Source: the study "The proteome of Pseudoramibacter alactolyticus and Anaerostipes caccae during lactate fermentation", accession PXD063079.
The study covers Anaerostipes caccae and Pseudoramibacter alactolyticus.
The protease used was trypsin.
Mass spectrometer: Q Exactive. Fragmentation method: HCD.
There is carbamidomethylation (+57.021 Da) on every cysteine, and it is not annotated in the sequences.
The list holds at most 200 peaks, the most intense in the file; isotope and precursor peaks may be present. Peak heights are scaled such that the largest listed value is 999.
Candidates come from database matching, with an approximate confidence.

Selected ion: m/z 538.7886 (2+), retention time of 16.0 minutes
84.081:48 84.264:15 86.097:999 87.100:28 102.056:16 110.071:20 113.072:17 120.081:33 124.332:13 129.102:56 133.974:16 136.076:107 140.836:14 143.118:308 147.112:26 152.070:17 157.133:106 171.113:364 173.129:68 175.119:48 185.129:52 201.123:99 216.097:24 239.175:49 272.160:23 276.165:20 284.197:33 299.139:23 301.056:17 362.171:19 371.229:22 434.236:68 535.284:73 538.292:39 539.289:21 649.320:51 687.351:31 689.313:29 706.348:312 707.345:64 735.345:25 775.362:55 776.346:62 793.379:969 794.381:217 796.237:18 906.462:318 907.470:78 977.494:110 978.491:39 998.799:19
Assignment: VAISGNTSATR
ID confidence: 99%
Modified residues: none
Formula: C43H77N15O17
Theoretical neutral mass: 1075.5622 Da
Precursor mass error: +0.4 ppm
Bonds covered: 9 of 10
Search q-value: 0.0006
Source protein: CNA-B domain-containing protein (HMP0721_2420, E6MK84)
Annotated peaks: imm(L/I) = 86.10; y8 = 793.38; b2 = 171.11; y9 = 906.46; y7 = 706.35; a2 = 143.12; y8 iso1 = 794.38; y10 = 977.49; int. AI-28 = 157.13; int. IS = 201.12; y9 iso1 = 907.47; y5 = 535.28; y4 = 434.24; int. IS-28 = 173.13; y7 iso1 = 707.35; y8-17 = 776.35; y8-18 = 775.36; int. AI = 185.13; y6 = 649.32; y1 = 175.12; y10 iso1 = 978.49; b3 = 284.20; y7-17 = 689.31; imm(L/I) iso1 = 87.10; int. NT = 216.10; int. AIS = 272.16; b4 = 371.23; y2 = 276.17